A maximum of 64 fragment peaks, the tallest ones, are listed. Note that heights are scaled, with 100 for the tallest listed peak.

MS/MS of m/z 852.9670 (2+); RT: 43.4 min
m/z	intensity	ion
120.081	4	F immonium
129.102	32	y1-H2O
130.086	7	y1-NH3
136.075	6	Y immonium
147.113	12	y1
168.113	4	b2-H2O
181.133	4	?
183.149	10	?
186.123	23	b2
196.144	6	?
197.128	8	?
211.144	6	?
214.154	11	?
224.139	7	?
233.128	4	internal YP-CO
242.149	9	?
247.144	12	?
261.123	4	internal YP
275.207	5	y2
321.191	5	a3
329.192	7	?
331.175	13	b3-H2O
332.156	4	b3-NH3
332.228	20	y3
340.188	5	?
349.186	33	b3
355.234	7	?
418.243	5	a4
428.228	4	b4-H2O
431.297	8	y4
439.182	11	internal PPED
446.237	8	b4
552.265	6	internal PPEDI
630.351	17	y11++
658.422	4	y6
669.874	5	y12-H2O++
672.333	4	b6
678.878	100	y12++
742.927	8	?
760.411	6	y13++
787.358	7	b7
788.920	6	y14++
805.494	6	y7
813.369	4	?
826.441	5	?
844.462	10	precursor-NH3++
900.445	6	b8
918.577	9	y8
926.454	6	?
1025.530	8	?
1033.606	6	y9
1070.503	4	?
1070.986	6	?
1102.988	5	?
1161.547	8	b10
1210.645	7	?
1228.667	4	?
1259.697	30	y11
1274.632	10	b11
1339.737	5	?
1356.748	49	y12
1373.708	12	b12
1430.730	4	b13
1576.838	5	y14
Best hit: KGYPPEDIFNLVGKK
Certainty: secure, 99%
Other candidates: none in contention
Chemical formula: C80H125N19O22
Monoisotopic mass: 1703.9247 Da
Precursor error: -3.1 ppm
Share of listed intensity explained: 77%
Bonds covered: 13 of 14
Source protein: N-acetylneuraminate-9-phosphate synthase (NANS, Q9NR45)
Position in protein: 320-334
Observed mass: 1703.919 Da

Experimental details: Taxonomy: Homo sapiens. For these spectra the fragmentation method was HCD.